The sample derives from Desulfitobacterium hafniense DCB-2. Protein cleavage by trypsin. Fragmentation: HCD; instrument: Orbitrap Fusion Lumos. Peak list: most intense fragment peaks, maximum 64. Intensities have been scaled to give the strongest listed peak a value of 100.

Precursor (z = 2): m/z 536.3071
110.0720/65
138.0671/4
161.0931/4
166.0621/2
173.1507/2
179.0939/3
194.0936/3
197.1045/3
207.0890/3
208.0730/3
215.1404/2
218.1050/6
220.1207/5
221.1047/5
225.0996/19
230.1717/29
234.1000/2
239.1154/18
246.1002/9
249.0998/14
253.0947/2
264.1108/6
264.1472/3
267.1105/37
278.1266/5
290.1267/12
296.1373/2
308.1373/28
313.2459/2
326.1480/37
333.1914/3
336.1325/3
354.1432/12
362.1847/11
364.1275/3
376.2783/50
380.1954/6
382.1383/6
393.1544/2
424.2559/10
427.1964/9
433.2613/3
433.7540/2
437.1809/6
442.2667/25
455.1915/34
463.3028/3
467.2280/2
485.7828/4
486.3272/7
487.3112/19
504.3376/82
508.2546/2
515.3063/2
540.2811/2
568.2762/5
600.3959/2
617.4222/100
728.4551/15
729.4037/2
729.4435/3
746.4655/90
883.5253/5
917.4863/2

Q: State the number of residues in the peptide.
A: Its length is 7 residues.

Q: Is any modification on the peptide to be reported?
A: Yes, the peptide bears a TMT 6/10/11-plex tag on K7.

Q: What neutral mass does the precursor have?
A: By the relation M = (m/z − 1.00728) × 2, M is 1070.600 Da.

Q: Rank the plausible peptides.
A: TSHEIQK(tmt) (99%)

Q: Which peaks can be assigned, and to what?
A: 110.0720 -> immonium H | 161.0931 -> a2 | 197.1045 -> int SH-CO | 207.0890 -> int SH-H2O | 225.0996 -> int SH | 230.1717 -> cleaved tag | 239.1154 -> int HE-CO | 249.0998 -> int HE-H2O | 267.1105 -> int HE | 308.1373 -> b3-H2O | 326.1480 -> b3 | 336.1325 -> int SHE-H2O | 354.1432 -> int SHE | 362.1847 -> int HEI-H2O | 376.2783 -> y1 | 380.1954 -> int HEI | 427.1964 -> a4 | 433.2613 -> y5-H2O++ | 433.7540 -> y5-NH3++ | 437.1809 -> b4-H2O | 442.2667 -> y5++ | 455.1915 -> b4 | 467.2280 -> int SHEI | 485.7828 -> y6++ | 486.3272 -> y2-H2O | 487.3112 -> y2-NH3 | 504.3376 -> y2 | 508.2546 -> int HEIQ | 540.2811 -> a5 | 568.2762 -> b5 | 600.3959 -> y3-NH3 | 617.4222 -> y3 | 728.4551 -> y4-H2O | 729.4435 -> y4-NH3 | 746.4655 -> y4 | 883.5253 -> y5

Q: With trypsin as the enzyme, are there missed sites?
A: No, none.